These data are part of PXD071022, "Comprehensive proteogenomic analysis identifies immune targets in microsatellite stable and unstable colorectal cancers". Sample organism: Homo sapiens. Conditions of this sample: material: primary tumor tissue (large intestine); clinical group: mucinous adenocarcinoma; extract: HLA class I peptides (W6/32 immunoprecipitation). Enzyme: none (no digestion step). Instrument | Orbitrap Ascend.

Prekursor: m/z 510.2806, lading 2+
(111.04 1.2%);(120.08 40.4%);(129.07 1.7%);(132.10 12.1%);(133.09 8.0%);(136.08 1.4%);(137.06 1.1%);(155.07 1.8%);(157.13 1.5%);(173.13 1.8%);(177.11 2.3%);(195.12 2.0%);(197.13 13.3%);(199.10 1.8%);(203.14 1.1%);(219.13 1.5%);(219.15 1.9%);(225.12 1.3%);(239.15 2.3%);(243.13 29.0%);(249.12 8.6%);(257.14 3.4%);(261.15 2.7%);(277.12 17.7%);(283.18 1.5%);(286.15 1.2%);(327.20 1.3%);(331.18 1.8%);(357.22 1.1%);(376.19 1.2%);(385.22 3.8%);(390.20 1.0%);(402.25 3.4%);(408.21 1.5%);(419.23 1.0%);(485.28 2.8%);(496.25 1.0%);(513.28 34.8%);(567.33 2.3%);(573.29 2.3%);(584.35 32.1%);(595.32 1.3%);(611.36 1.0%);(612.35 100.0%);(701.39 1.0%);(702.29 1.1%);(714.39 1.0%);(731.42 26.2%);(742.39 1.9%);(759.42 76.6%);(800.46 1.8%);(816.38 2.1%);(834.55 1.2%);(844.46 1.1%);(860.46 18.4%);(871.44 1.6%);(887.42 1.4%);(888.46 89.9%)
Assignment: REVQVFEI
ID confidence: 99%
Close rivals: n/a
PTMs: none
Monoisotopic mass: 1018.5447 Da
Precursor error: +1.9 ppm
Matched intensity: 88%
Backbone bonds with an ion: 6 of 7
From protein: Collagen alpha-3(VI) chain (COL6A3, P12111)
Location: 2993-3000
Taxon: Homo sapiens
Precursor neutral mass: 1018.547 Da
Residues the ladder does not order: R1-E2
Labelled peaks:
120.08,imm(F)
132.10,y1
243.13,y2-H2O
249.12,int FE-CO
257.14,b4++
261.15,y2
277.12,int FE
286.15,b2
327.20,int VQV
357.22,a3
376.19,int VFE
385.22,b3
390.20,y3-H2O
408.21,y3
485.28,a4
496.25,b4-NH3
513.28,b4
584.35,a5
595.32,b5-NH3
612.35,b5
731.42,a6
742.39,b6-NH3
759.42,b6
860.46,a7
871.44,b7-NH3
888.46,b7